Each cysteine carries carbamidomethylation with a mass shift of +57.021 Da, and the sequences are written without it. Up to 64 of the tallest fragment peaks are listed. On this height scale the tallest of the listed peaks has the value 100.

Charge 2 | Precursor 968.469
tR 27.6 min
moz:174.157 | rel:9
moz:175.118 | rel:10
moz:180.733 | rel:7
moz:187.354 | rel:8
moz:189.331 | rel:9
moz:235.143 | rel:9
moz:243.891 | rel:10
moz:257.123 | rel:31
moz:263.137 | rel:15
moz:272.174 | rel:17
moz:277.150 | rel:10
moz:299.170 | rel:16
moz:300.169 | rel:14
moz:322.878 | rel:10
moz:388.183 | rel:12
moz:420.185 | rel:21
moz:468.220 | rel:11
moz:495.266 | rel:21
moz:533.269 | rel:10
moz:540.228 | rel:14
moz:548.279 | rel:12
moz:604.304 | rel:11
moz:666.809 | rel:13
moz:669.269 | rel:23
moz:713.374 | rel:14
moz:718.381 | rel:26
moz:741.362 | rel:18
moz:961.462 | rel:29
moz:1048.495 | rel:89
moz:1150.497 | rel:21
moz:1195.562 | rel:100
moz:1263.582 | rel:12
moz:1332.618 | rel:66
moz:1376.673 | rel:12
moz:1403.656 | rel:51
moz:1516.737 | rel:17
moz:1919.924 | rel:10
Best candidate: GAQYLAHFSGGEVAASNTR
Confidence: probable, 90%
Mods: none
Molecular formula: C83H126N26O28
Calculated mass: 1934.9235 Da
Backbone bonds with an ion: 10 of 18
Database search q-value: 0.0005
Precursor neutral mass: 1934.923 Da
Termini: one end was not made by the enzyme
Assignments:
1195.56	y12
1048.50	y11
1332.62	y13
1403.66	y14
257.12	b3
961.46	y10
718.38	y7
420.19	b4
741.36	b7
1516.74	y15
666.81	y13^2
548.28	y5
604.30	b6
533.27	b5
277.15	YL internal
175.12	y1

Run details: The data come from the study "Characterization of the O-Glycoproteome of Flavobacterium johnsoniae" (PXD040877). Sample origin: Flavobacterium johnsoniae UW101. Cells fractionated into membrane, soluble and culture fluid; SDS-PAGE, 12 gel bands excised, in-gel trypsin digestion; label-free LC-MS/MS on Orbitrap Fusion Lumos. The sample: strain: UW101; material: soluble fraction; extract: SDS-PAGE gel bands, trypsin digest. Protease used: trypsin. For these measurements the instrument was Orbitrap Fusion Lumos.